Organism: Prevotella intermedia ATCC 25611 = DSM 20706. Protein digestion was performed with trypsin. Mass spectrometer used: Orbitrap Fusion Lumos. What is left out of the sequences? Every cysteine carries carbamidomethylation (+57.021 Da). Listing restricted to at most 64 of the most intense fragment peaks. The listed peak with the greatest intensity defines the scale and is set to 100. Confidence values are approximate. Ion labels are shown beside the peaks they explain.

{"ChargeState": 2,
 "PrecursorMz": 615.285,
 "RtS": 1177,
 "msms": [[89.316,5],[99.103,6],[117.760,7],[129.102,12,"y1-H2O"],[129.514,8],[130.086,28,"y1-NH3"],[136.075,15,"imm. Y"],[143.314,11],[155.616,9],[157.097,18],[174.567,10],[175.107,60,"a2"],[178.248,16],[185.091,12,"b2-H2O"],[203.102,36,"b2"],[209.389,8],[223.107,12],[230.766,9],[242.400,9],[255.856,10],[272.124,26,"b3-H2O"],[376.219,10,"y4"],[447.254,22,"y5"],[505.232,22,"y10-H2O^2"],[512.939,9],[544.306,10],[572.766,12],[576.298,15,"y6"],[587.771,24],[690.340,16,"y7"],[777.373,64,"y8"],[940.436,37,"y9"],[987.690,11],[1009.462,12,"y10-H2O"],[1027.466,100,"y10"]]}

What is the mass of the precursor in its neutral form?
Taking the proton mass 1.00728 off the m/z and then multiplying by 2 gives 1228.555 Da.

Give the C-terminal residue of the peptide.
K, lysine.

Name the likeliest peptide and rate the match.
* TTSYSNEAAGTK: 0.99